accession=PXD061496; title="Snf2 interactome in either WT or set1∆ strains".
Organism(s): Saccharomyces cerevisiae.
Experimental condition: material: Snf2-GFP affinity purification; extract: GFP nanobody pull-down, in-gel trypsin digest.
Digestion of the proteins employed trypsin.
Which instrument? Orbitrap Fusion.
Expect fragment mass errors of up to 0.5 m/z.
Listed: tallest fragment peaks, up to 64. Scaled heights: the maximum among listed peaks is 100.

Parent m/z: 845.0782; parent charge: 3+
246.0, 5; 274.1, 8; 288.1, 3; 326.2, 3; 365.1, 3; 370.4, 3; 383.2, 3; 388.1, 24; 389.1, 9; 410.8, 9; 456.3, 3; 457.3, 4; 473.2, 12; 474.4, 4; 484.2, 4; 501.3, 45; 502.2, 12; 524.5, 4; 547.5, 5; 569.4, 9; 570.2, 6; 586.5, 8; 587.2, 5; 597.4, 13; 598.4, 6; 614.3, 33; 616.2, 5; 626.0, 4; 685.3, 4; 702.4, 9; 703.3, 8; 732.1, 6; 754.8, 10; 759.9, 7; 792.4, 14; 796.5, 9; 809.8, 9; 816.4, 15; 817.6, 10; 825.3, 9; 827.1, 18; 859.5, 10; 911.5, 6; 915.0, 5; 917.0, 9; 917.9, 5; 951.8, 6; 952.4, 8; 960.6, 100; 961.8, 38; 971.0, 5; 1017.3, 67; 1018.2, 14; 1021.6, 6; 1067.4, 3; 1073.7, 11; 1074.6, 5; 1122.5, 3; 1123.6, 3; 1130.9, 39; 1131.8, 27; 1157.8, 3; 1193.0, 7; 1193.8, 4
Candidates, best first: {"C[Carbamidomethyl]LNLISDS[Formyl]NINNSSVAEKEEIR": "very low, 30%", "something else": "moderate, 70%"}
Assigned peaks:
274.1 b2
288.1 y2
388.1 b3
389.1 b3 13C
473.2 a4
484.2 b4-NH3
501.3 b4
502.2 b4 13C
597.4 b5-NH3
598.4 b5-NH3 13C
614.3 b5
816.4 b7
817.6 b7 13C
859.5 y15^2
917.0 y16^2
960.6 y17^2
1017.3 y18^2
1073.7 y19^2
1130.9 y20^2